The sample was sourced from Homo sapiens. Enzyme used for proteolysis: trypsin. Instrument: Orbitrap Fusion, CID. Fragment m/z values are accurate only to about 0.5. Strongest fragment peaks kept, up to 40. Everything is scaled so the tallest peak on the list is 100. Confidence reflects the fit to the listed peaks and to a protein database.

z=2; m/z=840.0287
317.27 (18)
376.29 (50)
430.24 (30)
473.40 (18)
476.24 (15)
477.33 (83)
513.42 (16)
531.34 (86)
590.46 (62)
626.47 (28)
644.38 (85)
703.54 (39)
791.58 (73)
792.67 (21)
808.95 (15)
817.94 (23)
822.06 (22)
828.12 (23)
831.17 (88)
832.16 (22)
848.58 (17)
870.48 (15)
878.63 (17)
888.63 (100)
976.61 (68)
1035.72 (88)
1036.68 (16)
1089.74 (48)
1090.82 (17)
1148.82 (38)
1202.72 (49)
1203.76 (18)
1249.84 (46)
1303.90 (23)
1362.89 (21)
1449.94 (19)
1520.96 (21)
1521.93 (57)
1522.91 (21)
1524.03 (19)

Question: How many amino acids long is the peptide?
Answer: 11 residues long.

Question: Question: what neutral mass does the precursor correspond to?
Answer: 1678.043 Da, obtained as 2 × (m/z − 1.00728).

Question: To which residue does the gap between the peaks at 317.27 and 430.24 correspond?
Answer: The gap is 112.97, which matches leucine or isoleucine (L/I), residue mass 113.08.

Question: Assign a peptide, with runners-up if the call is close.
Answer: (+229.16)-SLTLFGQLLTK(+229.16), near certain

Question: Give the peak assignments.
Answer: 376.29 (y1); 477.33 (y2); 590.46 (y3); 703.54 (y4); 888.63 (y6); 1035.72 (y7); 1148.82 (y8); 1249.84 (y9); 1362.89 (y10); 317.27 (b1); 430.24 (b2); 531.34 (b3); 644.38 (b4); 791.58 (b5); 848.58 (b6); 976.61 (b7); 1089.74 (b8); 1202.72 (b9); 1303.90 (b10); 513.42 (b3-18); 626.47 (b4-18); 831.17 (precursor-18^2+); 792.67 (b5 isotope); 1036.68 (y7 isotope); 1090.82 (b8 isotope); 1203.76 (b9 isotope)

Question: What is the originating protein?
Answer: Plexin-A1 (PLXNA1, Q9UIW2), residues 1354 to 1364.

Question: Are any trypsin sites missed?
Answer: None.